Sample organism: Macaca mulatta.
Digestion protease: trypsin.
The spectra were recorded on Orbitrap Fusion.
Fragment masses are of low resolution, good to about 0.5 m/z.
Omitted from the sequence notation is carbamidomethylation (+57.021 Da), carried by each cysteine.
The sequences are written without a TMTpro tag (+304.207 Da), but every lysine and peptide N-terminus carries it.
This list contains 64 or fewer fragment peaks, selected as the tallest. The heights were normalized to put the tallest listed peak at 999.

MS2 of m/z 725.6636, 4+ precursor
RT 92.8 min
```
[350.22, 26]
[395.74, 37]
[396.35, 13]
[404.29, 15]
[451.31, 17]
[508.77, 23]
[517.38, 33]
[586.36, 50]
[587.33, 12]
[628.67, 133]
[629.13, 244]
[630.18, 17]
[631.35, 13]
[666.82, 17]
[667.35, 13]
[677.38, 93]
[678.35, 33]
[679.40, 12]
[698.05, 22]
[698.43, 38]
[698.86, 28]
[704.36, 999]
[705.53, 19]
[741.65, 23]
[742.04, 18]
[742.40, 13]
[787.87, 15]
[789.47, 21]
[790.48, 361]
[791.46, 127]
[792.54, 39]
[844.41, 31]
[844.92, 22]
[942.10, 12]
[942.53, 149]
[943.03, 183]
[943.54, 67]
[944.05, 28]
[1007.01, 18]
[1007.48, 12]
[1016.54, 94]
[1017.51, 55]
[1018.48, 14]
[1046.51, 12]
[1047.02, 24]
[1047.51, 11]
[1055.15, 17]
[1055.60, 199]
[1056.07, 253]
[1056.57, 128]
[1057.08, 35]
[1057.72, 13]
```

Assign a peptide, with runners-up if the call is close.
VICLPEPVNLQASVTASHDLK
Confidence in the match: 0.99
Next best: none close

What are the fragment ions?
517.38	b2
629.13	y15+++
677.38	b3
678.35	b3 iso1
704.36	y17+++
790.48	b4
791.46	b4 iso1
844.41	y13++
942.53	y15++
1016.54	b6
1017.51	b6 iso1
1056.07	y17++

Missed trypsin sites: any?
No.

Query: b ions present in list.
b2, b3, b4 and b6.

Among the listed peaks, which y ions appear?
y13, y15 and y17.